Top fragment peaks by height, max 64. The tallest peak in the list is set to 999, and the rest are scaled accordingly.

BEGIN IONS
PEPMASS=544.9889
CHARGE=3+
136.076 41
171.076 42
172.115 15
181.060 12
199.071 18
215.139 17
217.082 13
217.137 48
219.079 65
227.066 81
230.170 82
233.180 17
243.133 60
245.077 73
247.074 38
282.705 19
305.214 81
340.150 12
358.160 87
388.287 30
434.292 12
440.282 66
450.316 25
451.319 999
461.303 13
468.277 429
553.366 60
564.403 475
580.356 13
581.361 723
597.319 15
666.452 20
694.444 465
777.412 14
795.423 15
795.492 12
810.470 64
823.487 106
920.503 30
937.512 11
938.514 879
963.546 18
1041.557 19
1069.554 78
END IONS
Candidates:
1) [+304.2071]-YILEDMLK[+304.2071] [confident]
PTMs: a TMTpro tag on the N-terminus and a TMTpro tag on K8
Elemental formula: C63[13C]14H127N11[15N]4O20S
Precursor mass error: -0.3 ppm
Explained intensity: 93%
Bonds covered: 7 of 7
Protein match: Long-chain-fatty-acid--CoA ligase (ACSL1, A0A9F2QTX3)
Protein positions: 633-640
Protein's organism: Python bivittatus
Observed mass: 1631.945 Da
Order not shown by the fragments: none
Fragment matches: 136.076 [imm Y], 215.139 [internal LE-CO], 217.082 [internal ED-CO], 219.079 [internal DM-CO], 227.066 [internal ED-H2O], 243.133 [internal LE], 245.077 [internal ED], 247.074 [internal DM], 282.705 [y2 2+], 305.214 [tag ion], 340.150 [internal LED-H2O], 358.160 [internal LED], 434.292 [y1-NH3], 440.282 [a1], 451.319 [y1], 468.277 [b1], 553.366 [a2], 564.403 [y2], 581.361 [b2], 666.452 [a3], 694.444 [b3], 795.492 [a4], 810.470 [y4], 823.487 [b4], 920.503 [b5-H2O], 938.514 [b5], 1041.557 [a6], 1069.554 [b6]

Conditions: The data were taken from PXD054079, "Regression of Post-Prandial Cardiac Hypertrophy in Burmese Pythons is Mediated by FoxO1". The sample analysed here came from Python bivittatus. Conditions of this sample: material: heart ventricle tissue; mixed: pooled feeding timepoints (TMT multiplex). Enzymatic digestion was performed using trypsin. Instrument used: Q Exactive HF-X. Fragments with a clear isotope pattern were recalculated as singly charged ions.